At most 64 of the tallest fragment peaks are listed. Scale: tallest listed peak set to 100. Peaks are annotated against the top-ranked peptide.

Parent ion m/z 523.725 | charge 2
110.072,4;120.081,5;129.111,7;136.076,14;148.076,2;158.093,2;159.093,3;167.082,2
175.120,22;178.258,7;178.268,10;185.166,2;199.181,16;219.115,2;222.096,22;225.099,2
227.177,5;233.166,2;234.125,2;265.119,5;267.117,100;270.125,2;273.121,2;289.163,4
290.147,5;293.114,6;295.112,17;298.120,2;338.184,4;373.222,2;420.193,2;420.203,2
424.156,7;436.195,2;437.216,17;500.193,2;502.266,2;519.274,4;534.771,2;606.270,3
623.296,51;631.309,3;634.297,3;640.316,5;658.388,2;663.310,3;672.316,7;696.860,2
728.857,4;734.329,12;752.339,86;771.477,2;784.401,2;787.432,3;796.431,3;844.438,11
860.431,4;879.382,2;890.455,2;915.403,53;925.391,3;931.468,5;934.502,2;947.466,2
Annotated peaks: 175.120 [y(1) +R], 290.147 [y(2) +D], 437.216 [y(3) +F], 623.296 [y(4) +W], 752.339 [y(5) +E], 915.403 [y(6) +Y], 295.112 [b(2) +MY], 424.156 [b(3) +E], 158.093 [y(1)-NH3], 273.121 [y(2)-NH3], 420.193 [y(3)-NH3], 606.270 [y(4)-NH3], 734.329 [y(5)-H2O], 267.117 [a(2)], 265.119 [int(YE-CO)], 293.114 [int(YE)], 120.081 [immonium F], 136.076 [immonium Y], 159.093 [immonium W]
Proposed sequence: MYEWFDR 99%
Theoretical neutral mass: 1045.4328 Da; Source protein: Hypothetical conserved protein (RHE_CH02553, Q2K759); Protein positions: 248-254; Neutral mass: 1045.435 Da

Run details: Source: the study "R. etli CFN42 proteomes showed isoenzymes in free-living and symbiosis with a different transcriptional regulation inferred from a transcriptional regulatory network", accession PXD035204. Sample from Rhizobium etli CFN 42. Sample conditions: strain: CFN42; material: bacteroids from root nodules; setting: symbiosis with Phaseolus vulgaris; time: 18 days post-inoculation. Enzyme: trypsin. Instrument and fragmentation method: LTQ, HCD.